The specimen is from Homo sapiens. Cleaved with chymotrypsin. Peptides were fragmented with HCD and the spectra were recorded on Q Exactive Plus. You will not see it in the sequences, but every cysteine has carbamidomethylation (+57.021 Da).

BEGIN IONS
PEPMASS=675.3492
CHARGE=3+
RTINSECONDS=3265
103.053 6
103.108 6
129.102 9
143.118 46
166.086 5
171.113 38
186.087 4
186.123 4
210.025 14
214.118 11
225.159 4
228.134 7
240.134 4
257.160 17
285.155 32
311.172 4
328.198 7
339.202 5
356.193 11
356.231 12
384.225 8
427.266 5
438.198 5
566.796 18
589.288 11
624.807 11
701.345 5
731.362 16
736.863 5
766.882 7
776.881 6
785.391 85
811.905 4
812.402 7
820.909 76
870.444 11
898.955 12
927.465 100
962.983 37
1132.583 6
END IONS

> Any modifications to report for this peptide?
No, nothing to report.

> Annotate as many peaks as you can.
143.118 = a2, 166.086 = y1, 171.113 = b2, 186.087 = int AGG, 214.118 = int GGV, 228.134 = b3, 240.134 = int APA, 257.160 = a4, 285.155 = b4, 339.202 = int VAPA, 356.231 = a5, 384.225 = b5, 438.198 = int PAGPD, 566.796 = y10++, 701.345 = y13++, 736.863 = y14++, 776.881 = y15-NH3++, 785.391 = y15++, 811.905 = y16-H2O++, 812.402 = y16-NH3++, 820.909 = y16++, 870.444 = y17++, 898.955 = y18++, 927.465 = y19++, 962.983 = y20++, 1132.583 = y10

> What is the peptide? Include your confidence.
VAGGVAPAGPDGRARPSDQVF
Confidence in the match: secure, 99%

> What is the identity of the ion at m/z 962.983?
Assignment for m/z 962.983: y20++, i.e. the last 20 residues (AGGVAPAGPDGRARPSDQVF), charge 2+.

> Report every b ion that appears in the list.
b2, b3, b4 and b5.

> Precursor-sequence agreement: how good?
A theoretical m/z of 675.3485 puts the error at +1.1 ppm.